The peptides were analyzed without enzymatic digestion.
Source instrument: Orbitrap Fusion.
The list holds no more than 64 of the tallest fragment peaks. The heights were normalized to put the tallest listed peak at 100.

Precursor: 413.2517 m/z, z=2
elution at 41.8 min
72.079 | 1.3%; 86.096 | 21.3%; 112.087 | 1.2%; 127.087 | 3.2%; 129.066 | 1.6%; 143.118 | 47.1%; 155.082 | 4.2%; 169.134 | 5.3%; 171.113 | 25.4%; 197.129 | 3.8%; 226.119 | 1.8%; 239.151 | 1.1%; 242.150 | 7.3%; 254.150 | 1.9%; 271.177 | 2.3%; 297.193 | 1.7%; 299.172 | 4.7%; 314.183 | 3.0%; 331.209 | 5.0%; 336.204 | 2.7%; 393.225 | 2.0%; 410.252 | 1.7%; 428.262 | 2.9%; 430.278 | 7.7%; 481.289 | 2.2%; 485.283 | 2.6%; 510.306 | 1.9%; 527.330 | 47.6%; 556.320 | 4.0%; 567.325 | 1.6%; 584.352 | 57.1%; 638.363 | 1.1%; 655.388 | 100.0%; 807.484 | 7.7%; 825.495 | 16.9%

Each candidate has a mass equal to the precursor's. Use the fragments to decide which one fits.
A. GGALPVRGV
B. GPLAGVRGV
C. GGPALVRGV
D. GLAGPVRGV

D
Matched fragment ions of the b and y series: 4 for A, 3 for B, 2 for C and 8 for D.

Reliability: almost certain
Annotated peaks: 72.079: imm(V), 86.096: imm(L/I), 112.087: imm(R-17), 127.087: int GP-28, 129.066: int AG, 143.118: a2, 155.082: int GP, 169.134: int PV-28, 171.113: b2, 197.129: int PV, 226.119: int AGP, 242.150: b3, 254.150: int GPV, 271.177: a4, 299.172: b4, 314.183: y3-17, 331.209: y3, 410.252: int GPVR, 430.278: y4, 510.306: y5-17, 527.330: y5, 567.325: y6-17, 584.352: y6, 638.363: y7-17, 655.388: y7, 825.495: precursor